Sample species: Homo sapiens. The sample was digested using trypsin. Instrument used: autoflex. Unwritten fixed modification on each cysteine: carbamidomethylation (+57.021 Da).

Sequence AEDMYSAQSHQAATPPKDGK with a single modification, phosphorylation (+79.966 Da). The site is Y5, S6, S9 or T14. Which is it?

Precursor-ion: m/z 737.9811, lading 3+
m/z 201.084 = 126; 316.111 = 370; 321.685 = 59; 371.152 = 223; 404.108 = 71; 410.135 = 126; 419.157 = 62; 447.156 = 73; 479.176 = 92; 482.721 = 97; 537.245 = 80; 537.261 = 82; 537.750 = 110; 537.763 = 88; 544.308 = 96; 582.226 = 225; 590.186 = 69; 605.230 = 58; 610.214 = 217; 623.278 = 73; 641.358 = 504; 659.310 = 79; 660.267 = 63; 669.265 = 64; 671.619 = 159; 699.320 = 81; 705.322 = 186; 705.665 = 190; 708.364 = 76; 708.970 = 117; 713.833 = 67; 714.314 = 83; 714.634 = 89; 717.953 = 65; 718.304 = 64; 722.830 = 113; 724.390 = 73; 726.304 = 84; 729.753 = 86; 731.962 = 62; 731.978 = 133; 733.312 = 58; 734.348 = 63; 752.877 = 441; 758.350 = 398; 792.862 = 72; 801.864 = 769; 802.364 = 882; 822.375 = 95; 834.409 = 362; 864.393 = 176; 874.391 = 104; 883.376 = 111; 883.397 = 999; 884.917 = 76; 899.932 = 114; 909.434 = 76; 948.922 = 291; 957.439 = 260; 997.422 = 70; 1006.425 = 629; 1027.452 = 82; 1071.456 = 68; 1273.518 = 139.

So it is T14: AEDMYSAQSHQAAT[+79.9663]PPKDGK. What is seen for y9 2+ at 482.721, b12 2+ at 660.267 and y7 at 822.375 fits T14 and does not fit S9. Putting the modification on T14 matches y9 2+ at 482.721, y13 2+ at 722.830 and y14 2+ at 758.350; putting it on S6 does not. The fragment evidence, b5 at 610.214, y14 2+ at 758.350 and y15 2+ at 801.864, agrees with T14 but not with Y5.

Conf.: 99%
Annotated peaks: 883.397 [y16 2+] | 802.364 [y15 2+ isotope] | 801.864 [y15 2+] | 1006.425 [y18 2+] | 641.358 [y6] | 752.877 [y15-H3PO4 2+] | 758.350 [y14 2+] | 316.111 [b3] | 834.409 [y16-H3PO4 2+] | 948.922 [y17 2+] | 957.439 [y18-H3PO4 2+] | 610.214 [b5] | 705.322 [precursor-H3PO4 3+] | 731.978 [precursor-H2O 3+] | 201.084 [b2] | 410.135 [int. DMY] | 899.932 [y17-H3PO4 2+] | 722.830 [y13 2+] | 537.750 [y10-H2O 2+] | 874.391 [y16-H2O 2+] | 482.721 [y9 2+] | 544.308 [y5] | 822.375 [y7] | 714.314 [y13-NH3 2+] | 447.156 [b4] | 724.390 [y7-H3PO4] | 792.862 [y15-H2O 2+] | 997.422 [y18-H2O 2+] | 713.833 [y13-H2O 2+] | 660.267 [b12 2+] | 419.157 [a4]